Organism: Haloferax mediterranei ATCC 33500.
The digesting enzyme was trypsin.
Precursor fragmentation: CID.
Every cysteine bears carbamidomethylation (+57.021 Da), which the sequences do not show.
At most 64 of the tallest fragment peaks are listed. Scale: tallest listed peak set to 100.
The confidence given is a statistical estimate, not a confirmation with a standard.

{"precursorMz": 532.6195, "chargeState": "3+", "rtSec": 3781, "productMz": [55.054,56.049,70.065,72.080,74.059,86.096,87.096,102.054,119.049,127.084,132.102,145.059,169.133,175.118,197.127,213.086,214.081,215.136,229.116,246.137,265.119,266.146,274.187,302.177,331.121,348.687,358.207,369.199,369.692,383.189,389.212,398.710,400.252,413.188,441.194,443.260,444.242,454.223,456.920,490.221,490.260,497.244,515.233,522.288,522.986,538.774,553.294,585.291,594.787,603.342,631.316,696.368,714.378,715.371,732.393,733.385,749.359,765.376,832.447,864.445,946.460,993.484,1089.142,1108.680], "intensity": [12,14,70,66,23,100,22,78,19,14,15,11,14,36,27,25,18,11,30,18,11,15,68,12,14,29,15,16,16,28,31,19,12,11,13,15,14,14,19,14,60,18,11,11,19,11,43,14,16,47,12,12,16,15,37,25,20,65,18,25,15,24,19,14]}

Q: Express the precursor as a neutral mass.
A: 1594.837 Da, where the mass equals 3 times (m/z − 1.00728).

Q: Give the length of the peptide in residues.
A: Length: 14 residues.

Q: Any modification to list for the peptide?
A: The answer is no.

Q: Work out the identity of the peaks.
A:
175.12 y1
274.19 y2
389.21 y3
490.26 y4
603.34 y5
302.18 y5^2
732.39 y6
197.13 b2
553.29 b5
765.38 b7
864.45 b8
993.48 b9
714.38 y6-H2O
715.37 y6-NH3
169.13 a2
213.09 internal PD
215.14 internal IT
229.12 internal LD
441.19 internal PDVE
70.07 Imm-P
72.08 Imm-V
74.06 Imm-T
86.10 Imm-L/I
102.05 Imm-E

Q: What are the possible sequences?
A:
#1 VPLDQPDVEITDVR 90%

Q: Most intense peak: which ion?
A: m/z: 86.096 | Ion: Imm-L/I | Description: the immonium ion of leucine or isoleucine